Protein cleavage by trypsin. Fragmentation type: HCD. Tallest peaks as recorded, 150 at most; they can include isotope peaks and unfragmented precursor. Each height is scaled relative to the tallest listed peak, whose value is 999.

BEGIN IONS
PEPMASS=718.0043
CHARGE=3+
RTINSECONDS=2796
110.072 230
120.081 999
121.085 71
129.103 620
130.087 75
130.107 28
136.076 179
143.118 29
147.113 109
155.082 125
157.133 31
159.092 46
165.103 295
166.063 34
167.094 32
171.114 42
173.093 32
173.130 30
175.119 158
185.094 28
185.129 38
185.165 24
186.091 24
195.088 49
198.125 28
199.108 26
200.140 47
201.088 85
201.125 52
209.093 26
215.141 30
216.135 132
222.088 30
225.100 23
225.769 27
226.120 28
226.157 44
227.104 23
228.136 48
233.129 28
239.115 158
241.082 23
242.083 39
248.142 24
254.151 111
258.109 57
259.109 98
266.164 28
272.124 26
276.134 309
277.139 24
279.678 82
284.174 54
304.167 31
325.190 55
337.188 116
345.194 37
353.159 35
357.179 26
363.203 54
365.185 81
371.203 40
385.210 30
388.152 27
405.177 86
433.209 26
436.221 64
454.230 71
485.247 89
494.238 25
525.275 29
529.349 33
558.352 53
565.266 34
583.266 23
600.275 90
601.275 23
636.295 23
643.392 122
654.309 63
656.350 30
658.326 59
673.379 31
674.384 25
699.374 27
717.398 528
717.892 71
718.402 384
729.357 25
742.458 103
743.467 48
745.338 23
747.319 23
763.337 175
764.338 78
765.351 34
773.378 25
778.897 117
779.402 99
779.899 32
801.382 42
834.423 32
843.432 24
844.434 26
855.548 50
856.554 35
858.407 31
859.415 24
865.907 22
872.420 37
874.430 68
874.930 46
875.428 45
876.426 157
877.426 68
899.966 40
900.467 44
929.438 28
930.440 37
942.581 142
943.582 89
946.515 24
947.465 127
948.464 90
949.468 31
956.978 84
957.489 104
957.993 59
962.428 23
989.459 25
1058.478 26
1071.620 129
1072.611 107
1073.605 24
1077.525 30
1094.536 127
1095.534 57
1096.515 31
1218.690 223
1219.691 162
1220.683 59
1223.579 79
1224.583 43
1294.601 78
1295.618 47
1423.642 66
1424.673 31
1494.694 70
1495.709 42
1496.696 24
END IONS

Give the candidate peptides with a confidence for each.
FQEPGVAEAEFALYDNSHK [secure, 99%]

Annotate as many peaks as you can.
147.113	y1
284.174	y2
371.203	y3
485.247	y4
600.275	y5
763.337	y6
876.426	y7
947.465	y8
1094.536	y9
1223.579	y10
1294.601	y11
1423.642	y12
1494.694	y13
874.430	y16^2+
276.134	b2
405.177	b3
658.326	b6
729.357	b7
858.407	b8
929.438	b9
1058.478	b10
129.103	y1-18
130.087	y1-17
266.164	y2-18
745.338	y6-18
930.440	y8-17
1077.525	y9-17
865.907	y16-17^2+
259.109	b2-17
388.152	b3-17
248.142	a2
143.118	internal VA-28
155.082	internal PG
157.133	internal AL-28
171.114	internal VA
173.093	internal AE-28
185.129	internal AL
199.108	internal EP-28
201.088	internal AE
209.093	internal EP-18
225.100	internal SH
227.104	internal EP
228.136	internal GVA
254.151	internal PGV
258.109	internal QE
272.124	internal AEA
325.190	internal PGVA
357.179	internal GVAE
454.230	internal PGVAE
110.072	Imm-H
120.081	Imm-F
136.076	Imm-Y
121.085	Imm-F M+1
130.107	y1-18 M+1
277.139	b2 M+1
601.275	y5 M+1
764.338	y6 M+1
859.415	b8 M+1
874.930	y16^2+ M+1
875.428	y16^2+ M+2
877.426	y7 M+1
948.464	y8 M+1
949.468	y8 M+2
1095.534	y9 M+1
1224.583	y10 M+1
1495.709	y13 M+1

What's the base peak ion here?
m/z 120.081 is due to Imm-F, that is, the immonium ion of phenylalanine.